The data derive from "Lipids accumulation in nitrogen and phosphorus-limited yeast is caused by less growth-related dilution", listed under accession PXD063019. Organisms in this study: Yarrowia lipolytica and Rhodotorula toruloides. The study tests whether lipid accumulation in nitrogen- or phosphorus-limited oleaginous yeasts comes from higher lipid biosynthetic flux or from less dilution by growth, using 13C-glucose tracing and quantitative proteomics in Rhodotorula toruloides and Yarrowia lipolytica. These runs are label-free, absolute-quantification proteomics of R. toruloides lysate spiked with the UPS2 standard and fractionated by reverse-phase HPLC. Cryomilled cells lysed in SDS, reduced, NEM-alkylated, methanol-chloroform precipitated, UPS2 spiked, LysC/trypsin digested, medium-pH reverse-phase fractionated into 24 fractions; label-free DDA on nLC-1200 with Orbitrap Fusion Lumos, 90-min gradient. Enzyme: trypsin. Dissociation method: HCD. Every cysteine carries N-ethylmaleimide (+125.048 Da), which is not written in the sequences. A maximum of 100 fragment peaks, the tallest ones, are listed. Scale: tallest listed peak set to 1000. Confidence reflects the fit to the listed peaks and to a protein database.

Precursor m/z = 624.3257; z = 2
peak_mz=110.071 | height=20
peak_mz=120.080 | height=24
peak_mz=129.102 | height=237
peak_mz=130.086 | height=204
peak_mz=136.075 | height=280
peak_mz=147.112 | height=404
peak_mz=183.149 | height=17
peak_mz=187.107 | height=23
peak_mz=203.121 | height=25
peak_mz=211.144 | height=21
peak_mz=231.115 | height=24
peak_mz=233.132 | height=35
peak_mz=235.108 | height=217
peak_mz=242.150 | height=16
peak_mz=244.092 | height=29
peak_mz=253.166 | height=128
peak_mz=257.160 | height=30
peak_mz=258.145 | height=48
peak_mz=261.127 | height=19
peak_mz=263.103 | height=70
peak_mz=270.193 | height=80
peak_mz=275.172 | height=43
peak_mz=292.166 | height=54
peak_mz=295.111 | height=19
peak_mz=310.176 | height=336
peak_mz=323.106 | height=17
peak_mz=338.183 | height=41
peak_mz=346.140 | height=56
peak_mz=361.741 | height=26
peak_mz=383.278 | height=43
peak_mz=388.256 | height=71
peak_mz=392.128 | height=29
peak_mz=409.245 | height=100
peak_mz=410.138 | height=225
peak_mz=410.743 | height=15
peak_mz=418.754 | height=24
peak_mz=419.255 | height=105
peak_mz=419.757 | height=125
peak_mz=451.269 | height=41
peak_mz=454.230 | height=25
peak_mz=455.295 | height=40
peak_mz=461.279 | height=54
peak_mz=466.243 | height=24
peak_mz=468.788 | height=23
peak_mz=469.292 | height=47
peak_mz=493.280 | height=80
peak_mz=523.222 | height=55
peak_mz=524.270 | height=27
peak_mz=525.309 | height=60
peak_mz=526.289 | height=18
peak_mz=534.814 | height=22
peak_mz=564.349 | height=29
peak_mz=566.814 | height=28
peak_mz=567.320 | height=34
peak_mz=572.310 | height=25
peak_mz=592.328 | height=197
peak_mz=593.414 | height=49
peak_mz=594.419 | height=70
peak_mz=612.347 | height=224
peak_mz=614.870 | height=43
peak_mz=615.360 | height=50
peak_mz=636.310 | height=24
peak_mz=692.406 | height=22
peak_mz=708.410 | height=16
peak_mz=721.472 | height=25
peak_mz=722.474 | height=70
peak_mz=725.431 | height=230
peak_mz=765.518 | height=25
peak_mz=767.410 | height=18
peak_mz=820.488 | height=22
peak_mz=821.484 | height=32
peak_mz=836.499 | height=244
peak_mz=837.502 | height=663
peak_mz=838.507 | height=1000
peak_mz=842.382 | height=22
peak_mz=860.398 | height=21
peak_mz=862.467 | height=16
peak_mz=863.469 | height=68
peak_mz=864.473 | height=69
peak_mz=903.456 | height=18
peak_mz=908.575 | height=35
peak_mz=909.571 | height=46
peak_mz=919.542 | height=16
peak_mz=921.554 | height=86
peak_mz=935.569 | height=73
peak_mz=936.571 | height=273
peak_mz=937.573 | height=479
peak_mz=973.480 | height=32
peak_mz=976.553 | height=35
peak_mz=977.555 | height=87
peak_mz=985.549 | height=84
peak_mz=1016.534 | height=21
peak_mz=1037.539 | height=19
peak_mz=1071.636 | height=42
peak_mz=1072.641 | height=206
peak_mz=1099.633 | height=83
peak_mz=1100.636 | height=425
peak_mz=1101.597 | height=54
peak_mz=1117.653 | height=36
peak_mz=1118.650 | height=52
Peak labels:
y1 +K 147.112
y2 +Q 275.172
y3 +L 388.256
y4 +H 525.309
y5 +S 612.347
y6 +L 725.431
y7 +L 838.507
y7++ 419.757
y8 +M[Oxidation] 985.549
y8++ 493.280
y9++ +F 566.814
b2 +DF 263.103
b3 +M[Oxidation] 410.138
b4 +L 523.222
b5 +L 636.310
b7 +SH 860.398
b8 +L 973.480
y1-H2O 129.102
y1-NH3 130.086
y2-H2O 257.160
y2-NH3 258.145
y6-NH3 708.410
y7-NH3 821.484
y8-CH4SO 921.554
y8-CH4SO++ 461.279
y9-CH4SO++ 534.814
b3-CH4SO 346.140
b3-H2O 392.128
b5-CH4SO 572.310
b7-H2O 842.382
b9-CH4SO 1037.539
a2 235.108
precursor-CH4SO++ 592.328
internal LSH 338.183
internal LLSH 451.269
internal SHLQ 466.243
immonium H 110.071
immonium F 120.080
y9++ 13C 567.320
Top hit: DFM[Oxidation]LLSHLQK
Est. probability: 99%
PTMs: oxidation on M3; Formula: C56H90N14O16S; Calculated monoisotopic mass: 1246.6380 Da; Share of listed intensity explained: 46%; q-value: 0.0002; Neutral mass: 1246.637 Da